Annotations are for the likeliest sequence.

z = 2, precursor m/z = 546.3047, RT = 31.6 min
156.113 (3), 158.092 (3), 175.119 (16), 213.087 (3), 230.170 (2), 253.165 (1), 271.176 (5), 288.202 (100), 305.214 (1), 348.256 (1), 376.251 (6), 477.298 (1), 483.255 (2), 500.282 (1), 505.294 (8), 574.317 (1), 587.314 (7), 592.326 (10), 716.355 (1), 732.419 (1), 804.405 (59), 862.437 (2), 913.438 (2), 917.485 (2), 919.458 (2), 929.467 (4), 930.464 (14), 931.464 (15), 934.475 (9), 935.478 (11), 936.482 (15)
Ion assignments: 175.119: y1 +R | 288.202: y2 +L | 500.282: y4 +PD | 587.314: y5 +S | 716.355: y6 +E | 376.251: b1 +(tmtpro)-A | 505.294: b2 +E | 592.326: b3 +S | 804.405: b5 +PD | 917.485: b6 +L | 158.092: y1-17 | 271.176: y2-17 | 483.255: y4-17 | 574.317: b3-18 | 348.256: a1 | 477.298: a2 | 213.087: int PD | 305.214: tag ion
Peptide: (tmtpro)-AESPDLR
Match confidence: 0.99
Molecular formula: C40[13C]7H79N11[15N]2O16 | Theoretical neutral mass: 1090.5943 Da | Share of listed intensity explained: 73% | Cleavages seen: 5 of 6 | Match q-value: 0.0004 | Measured neutral mass: 1090.595 Da | Residues the ladder does not order: P4-D5

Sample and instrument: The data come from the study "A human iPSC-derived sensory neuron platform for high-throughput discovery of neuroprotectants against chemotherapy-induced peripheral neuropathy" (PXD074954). The sample was sourced from Homo sapiens. The sample: run type: fraction series; extract: Fe-NTA phosphopeptide enrichment; fraction: 17. The protein sample was treated with trypsin for digestion. Tandem mass spectra were obtained on Orbitrap Ascend by means of HCD fragmentation.